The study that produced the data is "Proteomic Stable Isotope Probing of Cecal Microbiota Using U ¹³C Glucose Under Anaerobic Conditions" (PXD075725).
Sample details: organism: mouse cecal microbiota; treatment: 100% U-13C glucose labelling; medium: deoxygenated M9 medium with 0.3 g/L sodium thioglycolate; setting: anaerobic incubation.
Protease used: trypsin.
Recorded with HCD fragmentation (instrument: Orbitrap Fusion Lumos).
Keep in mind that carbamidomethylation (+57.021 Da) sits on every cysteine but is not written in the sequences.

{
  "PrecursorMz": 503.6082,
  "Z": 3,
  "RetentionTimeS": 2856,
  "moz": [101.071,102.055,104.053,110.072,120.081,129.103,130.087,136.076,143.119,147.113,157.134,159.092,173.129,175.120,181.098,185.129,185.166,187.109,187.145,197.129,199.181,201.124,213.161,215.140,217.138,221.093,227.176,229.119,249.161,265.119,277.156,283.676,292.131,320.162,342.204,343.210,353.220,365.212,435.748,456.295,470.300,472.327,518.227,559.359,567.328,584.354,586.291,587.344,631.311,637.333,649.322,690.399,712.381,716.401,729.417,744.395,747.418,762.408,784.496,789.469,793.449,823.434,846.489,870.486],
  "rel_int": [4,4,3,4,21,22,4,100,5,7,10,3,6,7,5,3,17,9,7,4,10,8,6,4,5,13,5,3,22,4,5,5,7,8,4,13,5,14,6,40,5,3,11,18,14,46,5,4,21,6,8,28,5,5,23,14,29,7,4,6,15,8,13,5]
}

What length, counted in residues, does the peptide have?
Length: 12 residues.

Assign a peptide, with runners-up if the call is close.
  EYKDLLYQIRPA (0.99)

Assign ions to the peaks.
101.071 imm Q, 102.055 a1, 136.076 imm Y, 187.109 y2, 199.181 int. LL-CO, 201.124 int. DL-CO, 227.176 int. LL, 229.119 int. DL, 249.161 int. LY-CO, 265.119 a2, 277.156 int. LY, 292.131 int. YQ, 342.204 int. DLL, 343.210 y3, 456.295 y4, 470.300 int. KDLL, 518.227 b4-H2O, 567.328 y5-NH3, 584.354 y5, 631.311 b5-H2O, 649.322 b5, 744.395 b6-H2O, 747.418 y6, 762.408 b6

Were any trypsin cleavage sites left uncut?
1 (after K3).

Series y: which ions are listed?
y2, y3, y4, y5 and y6.

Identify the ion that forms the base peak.
That peak, m/z 136.076, is imm Y: the immonium ion of tyrosine.

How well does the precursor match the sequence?
Referenced to the computed m/z of 503.6084, the error is -0.5 ppm.